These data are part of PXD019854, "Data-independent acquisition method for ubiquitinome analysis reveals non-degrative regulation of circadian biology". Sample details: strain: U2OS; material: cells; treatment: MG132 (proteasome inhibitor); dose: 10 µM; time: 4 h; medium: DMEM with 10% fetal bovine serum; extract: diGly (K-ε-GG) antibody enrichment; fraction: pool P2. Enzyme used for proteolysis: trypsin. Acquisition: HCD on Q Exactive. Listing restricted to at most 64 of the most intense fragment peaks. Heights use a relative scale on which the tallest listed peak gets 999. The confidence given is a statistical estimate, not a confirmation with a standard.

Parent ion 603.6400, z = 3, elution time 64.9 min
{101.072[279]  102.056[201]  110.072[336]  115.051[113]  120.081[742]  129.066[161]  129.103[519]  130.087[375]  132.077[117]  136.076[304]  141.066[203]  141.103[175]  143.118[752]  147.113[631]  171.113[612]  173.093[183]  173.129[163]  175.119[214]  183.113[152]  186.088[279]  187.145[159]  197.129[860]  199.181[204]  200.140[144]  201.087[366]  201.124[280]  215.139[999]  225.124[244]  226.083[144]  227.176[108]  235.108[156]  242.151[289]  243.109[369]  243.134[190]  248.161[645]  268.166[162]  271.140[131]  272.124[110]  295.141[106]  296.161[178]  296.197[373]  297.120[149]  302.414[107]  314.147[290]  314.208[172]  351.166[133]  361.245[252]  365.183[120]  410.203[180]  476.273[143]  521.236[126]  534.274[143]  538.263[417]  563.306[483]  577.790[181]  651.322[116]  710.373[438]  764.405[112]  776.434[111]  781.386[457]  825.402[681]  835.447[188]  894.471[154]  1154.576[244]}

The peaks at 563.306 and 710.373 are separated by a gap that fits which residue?
Difference 147.067, in line with phenylalanine (F) (residue mass 147.068).

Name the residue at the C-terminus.
Lysine, symbol K.

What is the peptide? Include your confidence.
ELANQVSK[GG]DFSDITK
Confidence in the match: near certain

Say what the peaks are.
147.113 -> y1, 248.161 -> y2, 361.245 -> y3, 476.273 -> y4, 563.306 -> y5, 710.373 -> y6, 825.402 -> y7, 534.274 -> y8^2, 1154.576 -> y9, 577.790 -> y9^2, 243.134 -> b2, 781.386 -> b13^2, 129.103 -> y1-H2O, 130.087 -> y1-NH3, 225.124 -> b2-H2O, 296.161 -> b3-H2O, 410.203 -> b4-H2O, 538.263 -> b5-H2O, 102.056 -> a1, 215.139 -> a2, 186.088 -> AN internal, 235.108 -> FS internal, 243.109 -> NQ internal, 314.147 -> ANQ internal, 101.072 -> Q immonium, 120.081 -> F immonium

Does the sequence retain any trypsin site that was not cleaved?
Missed sites: 0.

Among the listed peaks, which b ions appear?
b2 and b13.

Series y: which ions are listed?
y1, y2, y3, y4, y5, y6, y7, y8 and y9.